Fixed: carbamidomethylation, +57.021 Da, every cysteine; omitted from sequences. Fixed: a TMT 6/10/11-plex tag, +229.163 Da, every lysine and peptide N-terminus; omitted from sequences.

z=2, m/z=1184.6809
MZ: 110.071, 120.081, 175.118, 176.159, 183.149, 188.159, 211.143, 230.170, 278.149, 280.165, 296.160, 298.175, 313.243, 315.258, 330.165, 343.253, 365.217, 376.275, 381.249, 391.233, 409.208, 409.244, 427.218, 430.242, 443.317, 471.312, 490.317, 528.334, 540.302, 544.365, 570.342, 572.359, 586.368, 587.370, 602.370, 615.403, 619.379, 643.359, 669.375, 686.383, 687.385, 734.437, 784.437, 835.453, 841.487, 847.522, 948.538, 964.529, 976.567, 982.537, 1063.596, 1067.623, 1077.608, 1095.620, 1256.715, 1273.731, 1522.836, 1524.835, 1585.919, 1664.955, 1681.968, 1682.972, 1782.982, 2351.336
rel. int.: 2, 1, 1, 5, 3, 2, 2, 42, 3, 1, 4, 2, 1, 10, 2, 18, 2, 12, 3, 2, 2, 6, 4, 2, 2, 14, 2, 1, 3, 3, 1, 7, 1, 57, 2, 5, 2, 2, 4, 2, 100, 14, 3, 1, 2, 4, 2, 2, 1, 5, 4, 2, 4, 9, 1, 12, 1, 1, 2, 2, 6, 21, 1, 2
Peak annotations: 376.275 [y(1)], 490.317 [y(2)], 587.370 [y(3)], 734.437 [y(4)], 847.522 [y(5)], 976.567 [y(6)], 1063.596 [y(7)], 1273.731 [y(9)], 1681.968 [y(13)], 841.487 [y(13)^2], 343.253 [b(1)], 471.312 [b(2)], 572.359 [b(3)], 687.385 [b(4)], 784.437 [b(5)], 982.537 [b(7)], 1095.620 [b(8)], 570.342 [y(3)-NH3], 1256.715 [y(9)-NH3], 1664.955 [y(13)-NH3], 669.375 [b(4)-H2O], 964.529 [b(7)-H2O], 1077.608 [b(8)-H2O], 315.258 [a(1)], 443.317 [a(2)], 544.365 [a(3)], 1067.623 [a(8)], 183.149 [int. IP-CO], 211.143 [int. IP], 278.149 [int. PPT-H2O], 280.165 [int. PIS-H2O], 296.160 [int. PPT], 298.175 [int. PIS], 330.165 [int. ISE], 409.244 [int. PPTI], 427.218 [int. PISE], 540.302 [int. PISEL], 619.379 [int. PPTIPI], 120.081 [F immonium], 230.170 [intact tag]
Putative peptide: IQTDPPTIPISELFPNK
Conf.: 99%
Elemental formula: C104[13C]8H180N22[15N]2O31; Share of listed intensity explained: 85%; Cleavages seen: 14 of 16; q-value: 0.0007; Species: Nematostella vectensis; Observed mass: 2367.347 Da

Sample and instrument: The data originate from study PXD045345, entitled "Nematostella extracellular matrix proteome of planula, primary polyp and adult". The specimen is from Nematostella vectensis. The sample: material: decellularized mesoglea (extracellular matrix). Protease for the digest: trypsin. Acquired on Q Exactive.